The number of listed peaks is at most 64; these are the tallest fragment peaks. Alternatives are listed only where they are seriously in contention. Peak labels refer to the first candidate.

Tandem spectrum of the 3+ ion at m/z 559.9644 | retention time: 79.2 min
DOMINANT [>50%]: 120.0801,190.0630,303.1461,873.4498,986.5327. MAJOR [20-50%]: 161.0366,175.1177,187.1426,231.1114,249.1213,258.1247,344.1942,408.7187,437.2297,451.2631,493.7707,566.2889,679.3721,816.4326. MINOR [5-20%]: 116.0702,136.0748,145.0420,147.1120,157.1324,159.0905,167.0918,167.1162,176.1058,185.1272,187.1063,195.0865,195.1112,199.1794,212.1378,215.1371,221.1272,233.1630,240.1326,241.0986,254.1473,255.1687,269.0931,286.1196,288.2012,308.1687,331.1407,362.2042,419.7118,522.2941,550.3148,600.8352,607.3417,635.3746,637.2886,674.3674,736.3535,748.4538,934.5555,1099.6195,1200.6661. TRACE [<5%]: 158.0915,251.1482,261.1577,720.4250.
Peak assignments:
  120.0801 imm. F
  136.0748 imm. Y
  158.0915 y1-NH3
  167.0918 GH-CO internal
  175.1177 y1
  187.1426 TL-CO internal
  190.0630 a1
  195.0865 GH internal
  215.1371 TL internal
  221.1272 FT-CO internal
  231.1114 FT-H2O internal
  233.1630 LF-CO internal
  249.1213 FT internal
  251.1482 HL internal
  261.1577 LF internal
  288.2012 y2
  303.1461 a2
  308.1687 LGH internal
  331.1407 b2
  344.1942 LFT-H2O internal
  362.2042 LFT internal
  408.7187 y6(2+)
  437.2297 y7(2+)
  451.2631 y3
  493.7707 y8(2+)
  550.3148 y9(2+)
  566.2889 y4
  600.8352 y10(2+)
  674.3674 y11(2+)
  679.3721 y5
  816.4326 y6
  873.4498 y7
  986.5327 y8
  1099.6195 y9
  1200.6661 y10
Top candidate: (cam)-C(cam)LFTLLGHLDYIR
How sure: tentative, 55%

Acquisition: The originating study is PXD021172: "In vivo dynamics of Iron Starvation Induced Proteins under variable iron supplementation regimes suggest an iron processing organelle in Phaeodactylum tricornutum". Sample origin: Phaeodactylum tricornutum. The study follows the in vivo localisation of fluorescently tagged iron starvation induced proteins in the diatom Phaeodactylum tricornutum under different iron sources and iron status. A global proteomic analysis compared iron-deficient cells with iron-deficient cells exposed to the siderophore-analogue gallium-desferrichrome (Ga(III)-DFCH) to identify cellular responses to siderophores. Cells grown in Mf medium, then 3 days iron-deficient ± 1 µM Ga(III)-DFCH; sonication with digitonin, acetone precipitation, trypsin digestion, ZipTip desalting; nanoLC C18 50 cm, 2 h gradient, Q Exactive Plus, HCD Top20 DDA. Sample details: material: cells. Protease: trypsin. Mass spectrometer used: Q Exactive Plus.